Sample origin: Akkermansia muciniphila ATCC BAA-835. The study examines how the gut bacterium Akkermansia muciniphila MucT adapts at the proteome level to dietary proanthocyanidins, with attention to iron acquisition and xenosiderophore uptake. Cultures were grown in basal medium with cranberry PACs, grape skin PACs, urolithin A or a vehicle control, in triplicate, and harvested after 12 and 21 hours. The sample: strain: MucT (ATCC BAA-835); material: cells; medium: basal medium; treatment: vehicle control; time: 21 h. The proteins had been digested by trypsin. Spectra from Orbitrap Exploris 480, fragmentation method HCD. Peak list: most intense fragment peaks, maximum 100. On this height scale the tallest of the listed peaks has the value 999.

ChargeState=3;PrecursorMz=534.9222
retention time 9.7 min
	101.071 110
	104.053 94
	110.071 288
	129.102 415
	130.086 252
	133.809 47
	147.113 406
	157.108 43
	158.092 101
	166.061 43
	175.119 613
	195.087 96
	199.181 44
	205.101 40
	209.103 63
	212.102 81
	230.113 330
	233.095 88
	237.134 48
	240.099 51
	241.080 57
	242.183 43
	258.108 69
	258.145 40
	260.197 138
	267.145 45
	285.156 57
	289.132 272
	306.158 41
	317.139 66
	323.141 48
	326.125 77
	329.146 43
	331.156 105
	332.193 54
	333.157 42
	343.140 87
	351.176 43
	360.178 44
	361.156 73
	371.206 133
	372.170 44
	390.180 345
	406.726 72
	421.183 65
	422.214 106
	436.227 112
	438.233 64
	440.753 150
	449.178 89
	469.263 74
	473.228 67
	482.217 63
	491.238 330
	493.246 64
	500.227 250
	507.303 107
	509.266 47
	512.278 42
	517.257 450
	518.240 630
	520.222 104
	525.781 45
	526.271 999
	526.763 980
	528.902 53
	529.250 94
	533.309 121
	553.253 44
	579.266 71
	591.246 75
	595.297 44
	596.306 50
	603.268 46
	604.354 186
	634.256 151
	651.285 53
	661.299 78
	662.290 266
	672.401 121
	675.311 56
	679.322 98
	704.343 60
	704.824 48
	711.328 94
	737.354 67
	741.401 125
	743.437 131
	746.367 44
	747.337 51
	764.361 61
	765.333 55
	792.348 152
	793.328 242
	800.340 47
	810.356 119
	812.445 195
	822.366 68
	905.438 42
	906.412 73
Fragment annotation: 147.11 y1 +K | 438.23 y3 +YQ | 509.27 y4 +A | 596.31 y5 +S | 711.33 y6 +D | 651.29 b5 | 764.36 b6 +I | 129.10 y1-H2O | 130.09 y1-NH3 | 258.15 y2-NH3 | 579.27 y5-NH3 | 822.37 y7-NH3 | 240.10 b2-NH3 | 634.26 b5-NH3 | 317.14 b5-H2O^2+ | 746.37 b6-H2O | 747.34 b6-NH3 | 101.07 a1 | 529.25 prec-NH3^3+ | 110.07 imm H
Interpretation: QQHQEIQDSAYQK
Assignment confidence: 99%
Modifications: none
Monoisotopic mass: 1601.7434 Da
Share of listed intensity explained: 18%
Bonds covered: 7 of 12
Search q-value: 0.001
Precursor neutral mass: 1601.745 Da
Another precursor seems to contribute: QEAHAAAMIK/2 at m/z 535.28, with 258.11 b2 | 260.20 y2 | 329.15 b3 | 533.31 y5 | 741.40 y7 | 810.36 b8 | 812.45 y8